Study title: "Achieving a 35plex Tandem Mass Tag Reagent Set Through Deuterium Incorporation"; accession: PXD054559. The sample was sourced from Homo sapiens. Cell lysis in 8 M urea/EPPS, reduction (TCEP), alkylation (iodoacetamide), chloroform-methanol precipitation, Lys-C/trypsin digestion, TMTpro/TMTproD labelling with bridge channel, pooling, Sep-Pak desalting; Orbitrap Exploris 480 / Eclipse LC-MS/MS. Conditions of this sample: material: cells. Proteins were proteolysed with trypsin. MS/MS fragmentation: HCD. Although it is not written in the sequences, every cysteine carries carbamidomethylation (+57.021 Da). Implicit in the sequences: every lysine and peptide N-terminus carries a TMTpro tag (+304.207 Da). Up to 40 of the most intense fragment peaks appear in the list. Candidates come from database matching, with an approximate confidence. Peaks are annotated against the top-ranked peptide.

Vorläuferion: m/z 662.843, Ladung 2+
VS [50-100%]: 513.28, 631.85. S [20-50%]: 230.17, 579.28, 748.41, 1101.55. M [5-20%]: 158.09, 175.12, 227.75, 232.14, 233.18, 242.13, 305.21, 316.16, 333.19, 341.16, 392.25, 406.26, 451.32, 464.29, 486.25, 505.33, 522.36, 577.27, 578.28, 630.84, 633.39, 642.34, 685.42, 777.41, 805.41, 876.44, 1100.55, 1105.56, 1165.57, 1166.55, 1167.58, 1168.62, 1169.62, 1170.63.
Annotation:
| m/z | ion |
|---|---|
| 158.09 | y1-NH3 |
| 175.12 | y1 |
| 232.14 | y2 |
| 305.21 | tag ion |
| 316.16 | y3-NH3 |
| 333.19 | y3 |
| 406.26 | b1 |
| 505.33 | b2 |
| 513.28 | y5-CH4SO |
| 577.27 | y5 |
| 630.84 | precursor-CH4SO²⁺ |
| 633.39 | b3 |
| 748.41 | b4 |
Candidate: TVQDPM[Oxidation]TGR
ID confidence: fairly confident, 90%
Modifications: oxidation on M6; Monoisotopic mass: 1323.6777 Da; Matched intensity: 41%; Backbone bonds with an ion: 7 of 8; Taxon: Homo sapiens; Observed mass: 1323.671 Da; Order not shown by the fragments: P5-M6